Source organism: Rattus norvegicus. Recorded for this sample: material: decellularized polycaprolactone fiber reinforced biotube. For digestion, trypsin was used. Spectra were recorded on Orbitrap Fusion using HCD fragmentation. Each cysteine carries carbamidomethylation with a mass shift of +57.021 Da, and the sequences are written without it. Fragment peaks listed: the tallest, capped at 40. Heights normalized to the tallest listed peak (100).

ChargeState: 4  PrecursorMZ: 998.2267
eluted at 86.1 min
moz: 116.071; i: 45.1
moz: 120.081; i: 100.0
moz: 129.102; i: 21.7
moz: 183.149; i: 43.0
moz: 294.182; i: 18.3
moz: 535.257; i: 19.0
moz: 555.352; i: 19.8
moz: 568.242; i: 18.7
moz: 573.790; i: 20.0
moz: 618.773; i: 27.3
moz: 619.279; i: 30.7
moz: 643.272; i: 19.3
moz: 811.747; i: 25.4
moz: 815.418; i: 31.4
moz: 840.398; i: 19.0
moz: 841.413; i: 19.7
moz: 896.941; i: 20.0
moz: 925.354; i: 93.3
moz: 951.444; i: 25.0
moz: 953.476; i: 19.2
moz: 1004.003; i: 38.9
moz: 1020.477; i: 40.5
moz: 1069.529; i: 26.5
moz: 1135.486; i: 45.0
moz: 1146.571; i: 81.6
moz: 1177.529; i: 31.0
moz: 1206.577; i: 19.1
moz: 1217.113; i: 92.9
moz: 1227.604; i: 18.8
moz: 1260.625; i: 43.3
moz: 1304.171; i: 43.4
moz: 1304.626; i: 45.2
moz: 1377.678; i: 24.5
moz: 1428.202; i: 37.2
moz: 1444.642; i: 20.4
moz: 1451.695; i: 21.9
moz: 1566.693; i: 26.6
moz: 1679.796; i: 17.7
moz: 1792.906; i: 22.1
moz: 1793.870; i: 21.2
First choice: KCPDYTCPITFSSPTDITILLDSSASVGSHNFETTK (very likely, 90%)
Mods: only the fixed ones; Elemental formula: C173H269N43O61S2; Share of listed intensity explained: 66%
Peak identities: 1020.477 (y9); 1206.577 (y11); 1451.695 (y14); 1566.693 (y15); 1679.796 (y16); 840.398 (y16²⁺); 896.941 (y17²⁺); 953.476 (y18²⁺); 1004.003 (y19²⁺); 1217.113 (y23²⁺); 811.747 (y23³⁺); 1260.625 (y24²⁺); 1377.678 (y26²⁺); 1428.202 (y27²⁺); 925.354 (b7); 1135.486 (b9); 568.242 (b9²⁺); 618.773 (b10²⁺); 129.102 (y1-H2O); 116.071 (y2-NH3²⁺); 1793.870 (y33-H2O²⁺); 1304.626 (b23-H2O²⁺); 120.081 (Imm-F); 619.279 (b10²⁺ M+1)